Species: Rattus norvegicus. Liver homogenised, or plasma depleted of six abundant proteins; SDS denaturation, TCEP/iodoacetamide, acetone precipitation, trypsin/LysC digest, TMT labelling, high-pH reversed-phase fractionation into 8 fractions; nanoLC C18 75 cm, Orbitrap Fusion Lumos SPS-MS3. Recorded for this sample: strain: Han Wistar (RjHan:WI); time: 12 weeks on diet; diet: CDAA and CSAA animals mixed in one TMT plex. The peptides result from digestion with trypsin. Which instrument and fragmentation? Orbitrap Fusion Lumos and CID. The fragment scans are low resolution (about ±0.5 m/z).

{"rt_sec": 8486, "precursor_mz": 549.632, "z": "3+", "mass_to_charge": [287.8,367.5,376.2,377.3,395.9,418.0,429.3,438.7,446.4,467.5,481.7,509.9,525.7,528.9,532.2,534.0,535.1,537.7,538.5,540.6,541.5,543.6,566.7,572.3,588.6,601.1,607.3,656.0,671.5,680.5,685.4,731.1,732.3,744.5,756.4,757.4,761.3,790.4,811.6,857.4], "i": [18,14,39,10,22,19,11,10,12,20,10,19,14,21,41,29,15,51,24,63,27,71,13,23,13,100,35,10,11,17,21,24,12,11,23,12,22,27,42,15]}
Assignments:
y(6)++: 395.9
b(6)++ or a(2): 429.3
y(7)++: 446.4
y(8)++ or b(11)+++: 481.7
p-H2O+++: 543.6
b(3): 572.3
b(10)++: 671.5
b(4): 685.4
b(5): 756.4
b(5) isotope: 757.4
y(6): 790.4
b(6): 857.4
Interpretation: [TMT6plex]-NIDLATPLHHTW
Probability: 75%
Lower-ranked matches: nothing close